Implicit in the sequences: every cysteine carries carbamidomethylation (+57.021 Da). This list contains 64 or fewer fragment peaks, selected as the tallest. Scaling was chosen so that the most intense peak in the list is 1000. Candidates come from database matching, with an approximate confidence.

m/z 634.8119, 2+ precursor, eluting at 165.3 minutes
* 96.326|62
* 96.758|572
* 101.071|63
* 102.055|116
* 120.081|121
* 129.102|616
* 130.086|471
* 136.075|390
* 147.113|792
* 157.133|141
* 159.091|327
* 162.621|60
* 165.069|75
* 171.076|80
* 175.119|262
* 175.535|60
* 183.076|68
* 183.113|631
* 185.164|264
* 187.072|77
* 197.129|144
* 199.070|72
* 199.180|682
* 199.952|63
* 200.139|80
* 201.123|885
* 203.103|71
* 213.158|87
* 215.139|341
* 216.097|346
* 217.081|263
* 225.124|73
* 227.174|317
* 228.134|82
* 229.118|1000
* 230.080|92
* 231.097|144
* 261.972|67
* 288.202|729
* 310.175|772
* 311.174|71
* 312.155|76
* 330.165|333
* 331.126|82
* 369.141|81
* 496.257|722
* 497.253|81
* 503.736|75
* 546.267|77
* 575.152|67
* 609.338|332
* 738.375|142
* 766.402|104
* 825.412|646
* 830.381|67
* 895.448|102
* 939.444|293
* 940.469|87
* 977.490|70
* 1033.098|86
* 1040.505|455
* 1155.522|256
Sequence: LDTNSEIWYK
Match confidence: 99%
Mods: none
Elemental formula: C58H85N13O19
Error: +0.6 ppm
Explained intensity: 57%
Bond coverage: 9 of 9
Source protein: DOMON domain-containing protein (TRIADDRAFT_64351, B3SB41)
Order taken from the database: none
Interpreted peaks: 102.055 is immonium E, 129.102 is y_1-H2O, 130.086 is y_1-NH3, 136.075 is immonium Y, 147.113 is y_1, 159.091 is immonium W, 199.070 is internal-DT-H2O, 201.123 is a_2, 216.097 is internal-TN, 217.081 is internal-DT, 229.118 is b_2, 310.175 is y_2, 312.155 is b_3-H2O, 330.165 is b_3, 331.126 is internal-DTN, 496.257 is y_3, 609.338 is y_4, 738.375 is y_5, 825.412 is y_6, 1040.505 is y_8, 1155.522 is y_9

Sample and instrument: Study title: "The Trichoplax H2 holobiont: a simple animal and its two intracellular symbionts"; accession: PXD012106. The sample was obtained from Trichoplax sp. H2. Proteins were digested with trypsin. Spectra from Q Exactive, fragmentation method HCD.